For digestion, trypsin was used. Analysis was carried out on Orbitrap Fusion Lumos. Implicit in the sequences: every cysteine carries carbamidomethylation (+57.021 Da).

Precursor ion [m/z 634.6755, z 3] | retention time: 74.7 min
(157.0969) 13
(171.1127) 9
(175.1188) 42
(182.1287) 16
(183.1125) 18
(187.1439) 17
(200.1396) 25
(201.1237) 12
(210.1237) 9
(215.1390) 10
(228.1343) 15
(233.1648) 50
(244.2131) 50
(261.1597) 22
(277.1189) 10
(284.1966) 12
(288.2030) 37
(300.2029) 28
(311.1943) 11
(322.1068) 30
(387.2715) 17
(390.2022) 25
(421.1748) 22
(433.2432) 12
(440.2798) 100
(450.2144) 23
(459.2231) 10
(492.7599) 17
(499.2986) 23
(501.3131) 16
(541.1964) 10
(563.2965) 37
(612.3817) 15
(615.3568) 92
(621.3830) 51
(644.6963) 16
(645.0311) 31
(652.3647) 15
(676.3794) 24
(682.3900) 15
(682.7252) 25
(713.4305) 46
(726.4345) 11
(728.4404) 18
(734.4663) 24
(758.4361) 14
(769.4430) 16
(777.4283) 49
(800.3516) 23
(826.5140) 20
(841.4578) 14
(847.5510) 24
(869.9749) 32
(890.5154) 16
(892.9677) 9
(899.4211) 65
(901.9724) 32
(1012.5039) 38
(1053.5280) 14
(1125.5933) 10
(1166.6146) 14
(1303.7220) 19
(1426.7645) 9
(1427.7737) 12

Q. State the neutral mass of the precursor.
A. 1901.005 Da, where the mass equals 3 times (m/z − 1.00728).

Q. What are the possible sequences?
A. VGDDLRQDILTLQM[Oxidation]IR, probability 0.99

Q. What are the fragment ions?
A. 899.4211 -> b(8), 777.4283 -> y(6), 713.4305 -> y(6)-CH4SO, 175.1188 -> y(1), 1012.5039 -> b(9), 563.2965 -> y(4), 288.2030 -> y(2), 869.9749 -> y(15)-CH4SO++, 901.9724 -> y(15)++, 676.3794 -> y(5), 450.2144 -> b(8)++, 499.2986 -> y(4)-CH4SO, 826.5140 -> y(7)-CH4SO, 890.5154 -> y(7), 612.3817 -> y(5)-CH4SO, 758.4361 -> y(12)++, 157.0969 -> b(2), 726.4345 -> y(12)-CH4SO++, 1125.5933 -> b(10), 892.9677 -> y(15)-H2O++

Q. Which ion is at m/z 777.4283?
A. The identity of the m/z 777.4283 peak is y(6): the last 6 residues (TLQMIR), charge 1+.